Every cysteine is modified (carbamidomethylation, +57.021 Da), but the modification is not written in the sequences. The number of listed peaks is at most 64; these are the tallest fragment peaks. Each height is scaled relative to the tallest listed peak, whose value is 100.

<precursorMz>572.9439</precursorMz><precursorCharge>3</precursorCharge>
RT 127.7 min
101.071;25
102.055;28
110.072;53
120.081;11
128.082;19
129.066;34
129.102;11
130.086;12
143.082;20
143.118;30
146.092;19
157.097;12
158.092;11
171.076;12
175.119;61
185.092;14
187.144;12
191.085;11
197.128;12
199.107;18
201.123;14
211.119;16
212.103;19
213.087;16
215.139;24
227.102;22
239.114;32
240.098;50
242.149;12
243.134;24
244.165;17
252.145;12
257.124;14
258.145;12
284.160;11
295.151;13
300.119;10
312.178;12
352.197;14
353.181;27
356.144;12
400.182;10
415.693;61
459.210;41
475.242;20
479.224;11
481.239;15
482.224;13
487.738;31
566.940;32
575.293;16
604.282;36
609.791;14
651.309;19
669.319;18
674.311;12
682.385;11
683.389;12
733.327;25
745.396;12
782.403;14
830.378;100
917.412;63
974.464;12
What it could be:
  QQLESTISPEEYHR - 99%
Formula: C73H113N21O27
Monoisotopic mass: 1715.8115 Da
Bonds covered: 10 of 13
Source protein: Thrombospondin type 1 domain containing protein (Bm7870, A0A4E9EZP8)
Neutral mass: 1715.810 Da
Order not shown by the fragments: S5-I7
Labelled peaks: 830.38 y6; 917.41 y7; 415.69 y6^2+; 175.12 y1; 110.07 immonium H; 240.10 b2-NH3; 459.21 y7^2+; 604.28 y4; 566.94 prec-H2O^3+; 239.11 b2-H2O; 102.06 immonium E; 353.18 b3-NH3; 733.33 y5; 101.07 a1; 243.13 internal LE; 215.14 internal TI; 227.10 internal PE; 475.24 y3; 199.11 internal PE-CO; 669.32 b6-H2O; 481.24 b4-H2O; 201.12 internal IS; 257.12 b2; 185.09 internal SP; 352.20 b3-H2O; 782.40 b7-H2O; 609.79 y10^2+; 482.22 b4-NH3; 295.15 y2-NH3; 197.13 internal TI-H2O; 187.14 internal TI-CO; 312.18 y2; 356.14 internal PEE; 674.31 y11^2+; 242.15 internal QL; 157.10 internal SP-CO; 158.09 y1-NH3

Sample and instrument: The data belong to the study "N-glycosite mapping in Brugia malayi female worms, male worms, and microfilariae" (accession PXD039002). Organism of origin: Brugia malayi. Recorded for this sample: material: whole worms; time: adult male; treatment: PNGase F deglycosylation in 18O water; extract: total tryptic peptides (no enrichment). The protein sample was treated with trypsin for digestion. Instrument: Q Exactive.